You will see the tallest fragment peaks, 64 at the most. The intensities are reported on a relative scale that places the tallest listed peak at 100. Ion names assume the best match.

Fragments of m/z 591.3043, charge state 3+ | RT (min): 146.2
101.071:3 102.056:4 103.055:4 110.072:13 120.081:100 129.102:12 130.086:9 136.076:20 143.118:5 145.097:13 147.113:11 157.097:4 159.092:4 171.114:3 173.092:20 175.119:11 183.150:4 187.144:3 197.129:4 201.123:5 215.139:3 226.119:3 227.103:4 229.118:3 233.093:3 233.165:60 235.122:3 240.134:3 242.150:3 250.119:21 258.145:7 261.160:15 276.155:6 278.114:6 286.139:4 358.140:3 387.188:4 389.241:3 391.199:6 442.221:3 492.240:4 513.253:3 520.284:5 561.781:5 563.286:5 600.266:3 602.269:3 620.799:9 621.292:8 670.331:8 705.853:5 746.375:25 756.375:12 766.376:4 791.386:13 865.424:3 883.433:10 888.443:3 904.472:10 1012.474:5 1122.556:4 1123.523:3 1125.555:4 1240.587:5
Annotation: imm. F 120.081; a2 233.165; y6 746.375; TA internal 173.092; b2 261.160; imm. H 110.072; TA-CO internal 145.097; y13^2+ 756.375; y1-H2O 129.102; y1 147.113; y7 883.433; y1-NH3 130.086; y10^2+ 620.799; y11^2+ 670.331; y2-H2O 258.145; y2 276.155; AV-CO internal 143.118; N(deam)L-CO internal 201.123; y9^2+ 563.286; y10 1240.587; y12^2+ 705.853; y4 520.284; y8 1012.474; TAVN(deam) internal 387.188; LT-H2O internal 197.129; y9 1125.555; PE internal 227.103; AVN(deam) internal 286.139; imm. E 102.056; y7^2+ 442.221; PEM internal 358.140; N(deam)L internal 229.118; LT internal 215.139; y3 389.241; PEMLE internal 600.266; AV internal 171.114; y7-H2O 865.424; LT-CO internal 187.144
Rank 1: FLTAVN(deam)LEHPEMLEK
Confidence: almost certain, 99%
Other possibilities: none in contention
Elemental formula: C80H126N18O25S; Residues whose order the peaks leave open: F1-L2, P10-E11

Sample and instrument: The biological material was derived from Homo sapiens. Sample conditions: method: Q Exactive, LC-MS/MS. Protease for the digest: trypsin. Fragment ions were generated by HCD.